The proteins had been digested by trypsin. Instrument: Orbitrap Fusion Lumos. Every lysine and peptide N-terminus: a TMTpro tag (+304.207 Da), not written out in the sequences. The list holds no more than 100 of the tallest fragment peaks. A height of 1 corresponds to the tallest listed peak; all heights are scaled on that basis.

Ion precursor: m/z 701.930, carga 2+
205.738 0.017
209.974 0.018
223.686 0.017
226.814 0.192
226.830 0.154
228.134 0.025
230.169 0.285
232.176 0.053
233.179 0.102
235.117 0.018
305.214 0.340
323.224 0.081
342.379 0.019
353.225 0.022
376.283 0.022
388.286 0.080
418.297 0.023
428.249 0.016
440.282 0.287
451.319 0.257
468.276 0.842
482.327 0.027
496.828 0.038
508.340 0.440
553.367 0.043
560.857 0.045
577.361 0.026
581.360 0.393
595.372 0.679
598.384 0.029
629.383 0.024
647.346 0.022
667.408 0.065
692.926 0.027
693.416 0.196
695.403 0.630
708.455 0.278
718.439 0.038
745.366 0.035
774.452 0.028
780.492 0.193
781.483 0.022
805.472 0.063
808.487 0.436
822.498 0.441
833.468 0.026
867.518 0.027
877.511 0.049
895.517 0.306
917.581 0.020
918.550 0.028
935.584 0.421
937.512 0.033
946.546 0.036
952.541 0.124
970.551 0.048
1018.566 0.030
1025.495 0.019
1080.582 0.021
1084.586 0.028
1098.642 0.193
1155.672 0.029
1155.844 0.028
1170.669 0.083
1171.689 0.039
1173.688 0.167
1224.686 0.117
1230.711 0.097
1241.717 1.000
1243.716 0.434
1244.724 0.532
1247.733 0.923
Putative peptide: YLNLSGK (99%)
Modifications: only the fixed ones; Elemental formula: C52[13C]14H109N11[15N]4O17; Calculated monoisotopic mass: 1401.8477 Da; Share of listed intensity explained: 56%; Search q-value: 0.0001; Measured neutral mass: 1401.845 Da
Marked peaks: 451.319 (y1), 508.340 (y2), 595.372 (y3), 708.455 (y4), 822.498 (y5), 935.584 (y6), 468.276 (b1), 581.360 (b2), 695.403 (b3), 808.487 (b4), 895.517 (b5), 952.541 (b6), 577.361 (y3-H2O), 805.472 (y5-NH3), 918.550 (y6-NH3), 877.511 (b5-H2O), 440.282 (a1), 553.367 (a2), 667.408 (a3), 780.492 (a4), 867.518 (a5), 692.926 (prec-H2O++), 693.416 (prec-NH3++), 228.134 (internal-LN), 428.249 (internal-LNLS), 305.214 (intact tag)